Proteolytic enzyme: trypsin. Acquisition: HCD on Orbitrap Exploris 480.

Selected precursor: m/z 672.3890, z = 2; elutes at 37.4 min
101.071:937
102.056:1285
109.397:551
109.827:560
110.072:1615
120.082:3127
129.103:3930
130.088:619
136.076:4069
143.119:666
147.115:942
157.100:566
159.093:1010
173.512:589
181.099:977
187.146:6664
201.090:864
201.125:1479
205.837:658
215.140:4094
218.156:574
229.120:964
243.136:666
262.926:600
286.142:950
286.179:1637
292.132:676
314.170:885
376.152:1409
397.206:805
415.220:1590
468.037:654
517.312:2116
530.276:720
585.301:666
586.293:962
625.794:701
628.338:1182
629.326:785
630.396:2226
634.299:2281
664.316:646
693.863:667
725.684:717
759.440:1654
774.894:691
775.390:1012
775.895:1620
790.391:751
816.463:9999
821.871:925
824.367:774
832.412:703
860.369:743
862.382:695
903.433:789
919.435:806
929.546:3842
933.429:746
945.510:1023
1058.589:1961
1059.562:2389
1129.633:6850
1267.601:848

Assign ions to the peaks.
y(5): 517.31
y(6) +I: 630.40
y(7) +E: 759.44
y(8) +G: 816.46
y(9) +L: 929.55
y(10) +E: 1058.59
y(11) +A: 1129.63
b(2) +TI: 215.14
b(3) +A: 286.18
b(4) +E: 415.22
b(4)-H2O: 397.21
a(2): 187.15
internal AE: 201.09
internal SL: 201.13
internal EL: 243.14
internal IAE: 314.17
imm. E: 102.06

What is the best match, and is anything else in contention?
TIAELGEIAASLR (prob. 90%)

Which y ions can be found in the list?
y5, y6, y7, y8, y9, y10 and y11.

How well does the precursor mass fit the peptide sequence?
Compared with the calculated m/z (672.3801), the error amounts to +13.2 ppm.

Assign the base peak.
You are looking at y(8) at m/z 816.463, which corresponds to the last 8 residues (GEIAASLR), charge 1+.

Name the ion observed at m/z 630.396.
You are looking at y(6) at m/z 630.396, which corresponds to the last 6 residues (IAASLR), charge 1+.